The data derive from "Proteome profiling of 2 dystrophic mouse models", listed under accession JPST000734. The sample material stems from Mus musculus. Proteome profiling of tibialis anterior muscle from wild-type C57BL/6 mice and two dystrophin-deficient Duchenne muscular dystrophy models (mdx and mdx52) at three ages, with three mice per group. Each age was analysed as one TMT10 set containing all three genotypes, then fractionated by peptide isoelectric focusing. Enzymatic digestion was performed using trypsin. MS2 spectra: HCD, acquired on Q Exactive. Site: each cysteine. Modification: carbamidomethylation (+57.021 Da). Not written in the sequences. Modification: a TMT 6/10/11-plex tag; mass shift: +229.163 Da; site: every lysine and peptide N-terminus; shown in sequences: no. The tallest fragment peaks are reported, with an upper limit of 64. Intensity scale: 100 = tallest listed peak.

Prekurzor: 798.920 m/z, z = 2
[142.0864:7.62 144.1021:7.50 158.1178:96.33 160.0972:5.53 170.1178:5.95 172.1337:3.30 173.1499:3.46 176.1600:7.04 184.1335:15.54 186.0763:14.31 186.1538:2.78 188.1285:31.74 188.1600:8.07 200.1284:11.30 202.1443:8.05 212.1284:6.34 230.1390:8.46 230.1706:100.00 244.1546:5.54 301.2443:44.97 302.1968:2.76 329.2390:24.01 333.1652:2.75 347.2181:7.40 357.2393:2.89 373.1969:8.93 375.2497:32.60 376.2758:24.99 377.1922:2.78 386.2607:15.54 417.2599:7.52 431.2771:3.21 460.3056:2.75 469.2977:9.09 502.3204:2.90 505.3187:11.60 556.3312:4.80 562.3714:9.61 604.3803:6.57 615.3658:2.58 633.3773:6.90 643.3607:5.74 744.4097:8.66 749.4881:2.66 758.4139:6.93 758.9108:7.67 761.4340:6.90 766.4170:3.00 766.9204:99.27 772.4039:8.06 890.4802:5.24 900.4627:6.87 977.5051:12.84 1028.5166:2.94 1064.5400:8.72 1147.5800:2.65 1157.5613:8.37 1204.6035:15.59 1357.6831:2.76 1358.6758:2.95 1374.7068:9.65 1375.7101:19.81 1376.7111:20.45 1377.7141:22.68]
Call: VGM(+15.99)SSEQQEK 99%
Mods: oxidation on M3; Chemical formula: C60[13C]8H115N15[15N]2O24S; Intensity explained: 50%; Neutral mass: 1595.825 Da; Order not shown by the fragments: none
Explained peaks: cleaved tag (230.1706), precursor-CH4SO++ (766.9204), a1 (301.2443), y1 (376.2758), b1 (329.2390), y9-CH4SO (1204.6035), b2 (386.2607), y6 (977.5051), y2 (505.3187), b3-CH4SO (469.2977), y7 (1064.5400), y4-NH3 (744.4097), b9-CH4SO (1157.5613), b6-CH4SO (772.4039), y3 (633.3773), y4 (761.4340), b7-CH4SO (900.4627), b5-CH4SO (643.3607), y5 (890.4802), b4-CH4SO (556.3312), b8-CH4SO (1028.5166), y8-CH4SO (1147.5800), y3-H2O (615.3658)